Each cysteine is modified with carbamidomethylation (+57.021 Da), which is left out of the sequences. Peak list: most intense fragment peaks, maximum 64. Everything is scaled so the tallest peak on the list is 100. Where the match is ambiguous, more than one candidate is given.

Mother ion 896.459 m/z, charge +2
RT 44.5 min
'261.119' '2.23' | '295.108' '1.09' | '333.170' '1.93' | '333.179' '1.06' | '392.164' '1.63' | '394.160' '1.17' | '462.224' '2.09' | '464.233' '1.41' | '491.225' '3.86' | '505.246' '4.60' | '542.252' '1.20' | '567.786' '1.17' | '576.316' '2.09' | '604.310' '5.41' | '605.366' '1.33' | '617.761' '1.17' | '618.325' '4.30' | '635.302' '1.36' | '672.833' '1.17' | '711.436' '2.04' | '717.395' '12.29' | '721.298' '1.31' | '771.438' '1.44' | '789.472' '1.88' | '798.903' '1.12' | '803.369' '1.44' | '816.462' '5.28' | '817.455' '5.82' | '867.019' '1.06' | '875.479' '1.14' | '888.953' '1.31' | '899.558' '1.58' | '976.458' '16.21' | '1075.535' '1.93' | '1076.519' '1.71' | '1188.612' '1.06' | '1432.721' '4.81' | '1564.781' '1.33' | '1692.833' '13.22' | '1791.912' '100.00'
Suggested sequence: VPYMLIVGAKEEEEGK
Conf.: 99%
Other candidates: nothing close
Modifications: none; Chemical formula: C80H130N18O26S; Calculated monoisotopic mass: 1790.9124 Da; Intensity explained: 82%; Bonds covered: 8 of 15; Precursor neutral mass: 1790.903 Da; Residues the ladder does not order: P2-Y3, G8-E12, E14-K16
Fragment ions:
- y3, 333.179
- y4, 462.224
- b4, 491.225
- PYML internal, 505.246
- a5, 576.316
- b5, 604.310
- PYMLI internal, 618.325
- b6, 717.395
- b7, 816.462
- y9, 976.458
- y10, 1075.535
- y11, 1188.612
- y13, 1432.721
- y15, 1692.833
- precursor, 1791.912

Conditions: Protease used: trypsin.